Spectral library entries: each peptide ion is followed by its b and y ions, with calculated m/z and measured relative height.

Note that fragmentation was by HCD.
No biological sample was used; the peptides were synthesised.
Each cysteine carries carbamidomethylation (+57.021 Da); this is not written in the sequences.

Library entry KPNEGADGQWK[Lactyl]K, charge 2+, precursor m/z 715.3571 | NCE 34
[147.11, 540] <y1>;
[226.15, 293] <b2>;
[340.20, 51] <b3>;
[347.23, 999] <y2>;
[385.18, 11] <b8(2+)>;
[469.24, 79] <b4>;
[526.26, 28] <b5>;
[533.31, 391] <y3>;
[542.25, 22] <b10(2+)>;
[597.30, 119] <b6>;
[642.30, 64] <b11(2+)>;
[651.31, 315] <y11(2+)>;
[661.37, 32] <y4>;
[712.33, 266] <b7>;
[718.39, 496] <y5>;
[769.35, 65] <b8>;
[833.42, 191] <y6>;
[897.41, 490] <b9>;
[904.45, 107] <y7>;
[961.47, 478] <y8>;
[1083.49, 480] <b10>;
[1090.52, 288] <y9>;
[1204.56, 407] <y10>;
[1283.60, 172] <b11>;
[1301.61, 615] <y11>

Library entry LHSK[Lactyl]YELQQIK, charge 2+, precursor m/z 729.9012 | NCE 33
[147.11, 271] <y1>;
[251.15, 999] <b2>;
[260.20, 149] <y2>;
[338.18, 162] <b3>;
[388.26, 53] <y3>;
[415.71, 51] <b6(2+)>;
[516.31, 86] <y4>;
[538.30, 47] <b4>;
[629.40, 110] <y5>;
[673.36, 278] <y10(2+)>;
[701.36, 63] <b5>;
[758.44, 63] <y6>;
[830.40, 163] <b6>;
[921.50, 144] <y7>;
[943.49, 85] <b7>;
[1071.55, 86] <b8>;
[1121.62, 174] <y8>;
[1199.61, 91] <b9>;
[1208.65, 603] <y9>

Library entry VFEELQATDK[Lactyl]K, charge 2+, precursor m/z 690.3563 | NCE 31
[147.11, 612] <y1>;
[247.14, 980] <b2>;
[347.23, 810] <y2>;
[376.19, 235] <b3>;
[462.26, 341] <y3>;
[505.23, 260] <b4>;
[563.30, 788] <y4>;
[567.29, 12] <y9(2+)>;
[618.31, 110] <b5>;
[634.34, 999] <y5>;
[746.37, 125] <b6>;
[762.40, 457] <y6>;
[875.48, 445] <y7>;
[1004.53, 469] <y8>;
[1133.57, 784] <y9>;
[1280.64, 78] <y10>

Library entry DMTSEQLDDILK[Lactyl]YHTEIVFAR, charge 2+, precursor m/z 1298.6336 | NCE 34
[175.12, 438] <y1>;
[246.16, 92] <y2>;
[247.07, 177] <b2>;
[348.12, 287] <b3>;
[393.22, 240] <y3>;
[492.29, 270] <y4>;
[605.38, 259] <y5>;
[692.26, 98] <b6>;
[734.42, 284] <y6>;
[805.34, 111] <b7>;
[835.47, 460] <y7>;
[972.53, 879] <y8>;
[1035.39, 144] <b9>;
[1135.59, 999] <y9>;
[1148.48, 90] <b10>;
[1335.71, 663] <y10>;
[1448.79, 447] <y11>;
[1561.87, 133] <y12>;
[1676.90, 179] <y13>;
[1791.93, 254] <y14>;
[1905.01, 106] <y15>

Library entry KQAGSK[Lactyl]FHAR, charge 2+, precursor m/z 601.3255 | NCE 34
[175.12, 597] <y1>;
[328.20, 99] <b3>;
[472.25, 370] <b5>;
[672.37, 999] <b6>

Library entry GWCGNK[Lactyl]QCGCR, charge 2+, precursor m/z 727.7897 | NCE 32
[175.12, 999] <y1>;
[244.11, 464] <b2>;
[392.17, 43] <y3>;
[461.16, 28] <b4>;
[994.42, 390] <y7>

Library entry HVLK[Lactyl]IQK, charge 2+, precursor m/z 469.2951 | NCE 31
[147.11, 351] <y1>;
[237.13, 999] <b2>;
[275.17, 186] <y2>;
[275.67, 169] <b4(2+)>;
[332.21, 125] <b5(2+)>;
[350.22, 123] <b3>;
[388.26, 160] <y3>;
[400.77, 8] <y6(2+)>;
[550.33, 315] <b4>;
[588.37, 132] <y4>;
[663.42, 242] <b5>;
[701.46, 785] <y5>;
[791.48, 101] <b6>;
[800.52, 323] <y6>

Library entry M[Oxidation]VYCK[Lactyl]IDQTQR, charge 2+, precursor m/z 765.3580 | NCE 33
[175.12, 617] <y1>;
[247.11, 569] <b2>;
[303.18, 124] <y2>;
[404.23, 280] <y3>;
[410.17, 542] <b3>;
[532.28, 730] <y4>;
[647.31, 999] <y5>;
[760.39, 678] <y6>;
[960.51, 833] <y7>

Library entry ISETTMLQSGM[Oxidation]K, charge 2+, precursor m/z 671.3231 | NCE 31
[147.11, 999] <y1>;
[201.12, 613] <b2>;
[294.15, 204] <y2>;
[330.17, 218] <b3>;
[351.17, 189] <y3>;
[431.21, 112] <b4>;
[438.20, 574] <y4>;
[456.22, 55] <y8(2+)>;
[506.74, 44] <y9(2+)>;
[532.26, 51] <b5>;
[566.26, 436] <y5>;
[663.30, 205] <b6>;
[679.34, 630] <y6>;
[776.39, 7] <b7>;
[810.38, 392] <y7>;
[911.43, 465] <y8>;
[1012.48, 511] <y9>;
[1141.52, 372] <y10>;
[1228.55, 216] <y11>